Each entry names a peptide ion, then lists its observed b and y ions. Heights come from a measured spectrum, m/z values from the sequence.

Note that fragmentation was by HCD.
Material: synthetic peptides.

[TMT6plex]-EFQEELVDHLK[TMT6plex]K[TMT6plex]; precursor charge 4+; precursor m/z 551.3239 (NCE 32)
328.564: 210 y4+++
359.213: 70 b1
366.906: 130 y5+++
367.270: 180 y2++
376.276: 60 y1
399.929: 140 y6+++
423.812: 300 y3++
437.624: 150 y7+++
480.638: 70 y8+++
492.342: 610 y4++
506.281: 170 b2
523.652: 20 y9+++
549.855: 1000 y5++
599.390: 690 y6++
609.673: 30 b11+++
615.361: 10 y11+++
634.340: 240 b3
655.932: 330 y7++
678.835: 40 b9++
720.453: 150 y8++
733.534: 20 y2
735.377: 40 b10++
763.382: 300 b4
784.974: 100 y9++
892.425: 500 b5
1005.509: 210 b6
1104.578: 40 b7
1219.604: 90 b8

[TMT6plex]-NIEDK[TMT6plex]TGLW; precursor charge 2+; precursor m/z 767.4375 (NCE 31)
205.097: 40 y1
318.181: 20 y2
344.213: 330 b1
457.297: 190 b2
529.816: 190 b5++
580.340: 220 b6++
586.340: 200 b3
608.851: 540 b7++
665.393: 1000 b8++
701.367: 610 b4
833.508: 430 y5
948.535: 110 y6
1058.625: 10 b5
1077.578: 140 y7
1190.662: 110 y8
1216.694: 10 b7
1329.778: 10 b8

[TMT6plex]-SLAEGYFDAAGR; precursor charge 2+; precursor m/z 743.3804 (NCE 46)
175.119: 510 y1
232.140: 110 y2
303.178: 120 y3
317.202: 660 b1
374.215: 1000 y4
430.286: 550 b2
489.242: 60 y5
501.323: 340 b3
630.366: 290 b4
636.310: 40 y6
687.387: 600 b5
799.373: 20 y7
850.451: 170 b6
856.395: 110 y8
985.437: 20 y9
997.519: 10 b7
1056.474: 30 y10
1112.546: 70 b8
1169.559: 30 y11